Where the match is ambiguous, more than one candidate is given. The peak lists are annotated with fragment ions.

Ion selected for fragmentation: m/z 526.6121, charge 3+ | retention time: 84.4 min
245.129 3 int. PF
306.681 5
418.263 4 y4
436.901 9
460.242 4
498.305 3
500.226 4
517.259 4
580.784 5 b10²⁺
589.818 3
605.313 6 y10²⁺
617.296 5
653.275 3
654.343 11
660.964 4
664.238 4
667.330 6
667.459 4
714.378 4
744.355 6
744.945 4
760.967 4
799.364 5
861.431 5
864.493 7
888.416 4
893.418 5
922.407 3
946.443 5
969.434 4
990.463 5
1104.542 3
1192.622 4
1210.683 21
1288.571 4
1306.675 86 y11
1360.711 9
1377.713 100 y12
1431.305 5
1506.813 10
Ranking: {"SLAPFDREPFTLGK": "85%"}
Mods: none
Molecular formula: C73H112N18O21
Precursor mass error: -6.6 ppm
Matched intensity: 52%
Protein: Lymphocyte cytosolic protein 2 (LCP2, Q13094)
Location: 246-259
Species: Homo sapiens
Neutral mass: 1576.814 Da

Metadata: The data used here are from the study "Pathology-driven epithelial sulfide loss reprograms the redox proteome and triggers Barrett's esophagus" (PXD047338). Material from Homo sapiens was analysed. Conditions of this sample: material: esophageal biopsy. Cleaved with trypsin. Mass spectrometer: timsTOF Pro 2.